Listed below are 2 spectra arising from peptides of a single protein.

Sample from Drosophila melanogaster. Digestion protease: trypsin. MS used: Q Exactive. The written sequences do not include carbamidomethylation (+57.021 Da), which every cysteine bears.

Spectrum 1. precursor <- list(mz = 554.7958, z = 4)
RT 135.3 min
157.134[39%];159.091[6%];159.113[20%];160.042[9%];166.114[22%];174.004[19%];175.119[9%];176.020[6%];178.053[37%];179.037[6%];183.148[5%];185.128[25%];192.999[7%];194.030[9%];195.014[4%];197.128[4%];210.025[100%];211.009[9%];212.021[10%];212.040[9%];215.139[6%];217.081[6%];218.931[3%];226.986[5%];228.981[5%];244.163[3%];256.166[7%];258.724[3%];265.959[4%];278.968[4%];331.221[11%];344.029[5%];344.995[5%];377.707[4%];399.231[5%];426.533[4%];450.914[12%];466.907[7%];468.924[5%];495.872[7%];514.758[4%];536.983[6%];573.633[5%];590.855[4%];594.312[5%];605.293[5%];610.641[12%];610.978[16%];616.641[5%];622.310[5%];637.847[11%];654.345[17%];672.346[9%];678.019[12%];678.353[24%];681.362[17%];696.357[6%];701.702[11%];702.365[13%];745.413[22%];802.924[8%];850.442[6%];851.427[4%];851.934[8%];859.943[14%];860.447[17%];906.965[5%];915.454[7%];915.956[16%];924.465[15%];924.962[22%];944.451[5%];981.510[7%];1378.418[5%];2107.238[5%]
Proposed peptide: LAALENDKSSLLSLWEDRR
Match probability: 99%
Alternatives: none found
Peak assignments: a(2) at 157.134 | imm W at 159.091 | y(2)++ at 166.114 | y(1) at 175.119 | b(2) at 185.128 | b(3) at 256.166 | y(2) at 331.221 | y(14)+++ at 573.633 | y(15)+++ at 616.641 | y(10)++ at 637.847 | y(16)+++ at 654.345 | y(17)+++ at 678.019 | y(17)+++ M+1 at 678.353 | y(11)++ at 681.362 | y(18)+++ at 701.702 | y(12)++ at 745.413 | y(13)++ at 802.924 | y(14)-NH3++ at 851.427 | y(14)-NH3++ M+1 at 851.934 | y(14)++ at 859.943 | y(14)++ M+1 at 860.447 | y(15)-H2O++ at 915.454 | y(15)-NH3++ at 915.956 | y(15)++ at 924.465 | y(15)++ M+1 at 924.962 | y(7)-NH3 at 944.451

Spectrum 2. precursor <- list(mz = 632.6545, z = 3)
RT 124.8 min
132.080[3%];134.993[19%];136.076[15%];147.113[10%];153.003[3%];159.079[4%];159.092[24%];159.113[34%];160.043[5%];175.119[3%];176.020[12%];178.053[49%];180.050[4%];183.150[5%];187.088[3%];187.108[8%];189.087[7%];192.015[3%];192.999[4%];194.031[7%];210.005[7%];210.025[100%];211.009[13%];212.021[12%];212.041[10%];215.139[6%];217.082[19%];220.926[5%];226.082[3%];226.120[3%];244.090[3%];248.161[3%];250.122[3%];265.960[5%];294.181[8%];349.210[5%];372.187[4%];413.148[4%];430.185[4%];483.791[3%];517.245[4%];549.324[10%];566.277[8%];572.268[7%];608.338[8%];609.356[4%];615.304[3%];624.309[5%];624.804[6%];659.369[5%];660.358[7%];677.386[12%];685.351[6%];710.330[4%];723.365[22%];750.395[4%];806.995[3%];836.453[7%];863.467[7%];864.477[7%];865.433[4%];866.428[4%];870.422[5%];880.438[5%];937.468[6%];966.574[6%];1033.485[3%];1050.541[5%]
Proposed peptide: DKQAEIANYWQSLTTK
Match probability: 99%
Alternatives: none found
Peak assignments: imm Y at 136.076 | y(1) at 147.113 | imm W at 159.092 | b(2)-H2O at 226.120 | y(2) at 248.161 | y(3) at 349.210 | b(3) at 372.187 | b(9)++ at 517.245 | y(5) at 549.324 | b(5) at 572.268 | y(6)-H2O at 659.369 | y(6)-NH3 at 660.358 | y(6) at 677.386 | b(6) at 685.351 | y(7) at 863.467 | y(7) M+1 at 864.477 | b(15)-H2O++ at 866.428 | b(8) at 870.422 | b(9) at 1033.485

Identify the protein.
Spectrin alpha chain (alpha-Spec, P13395).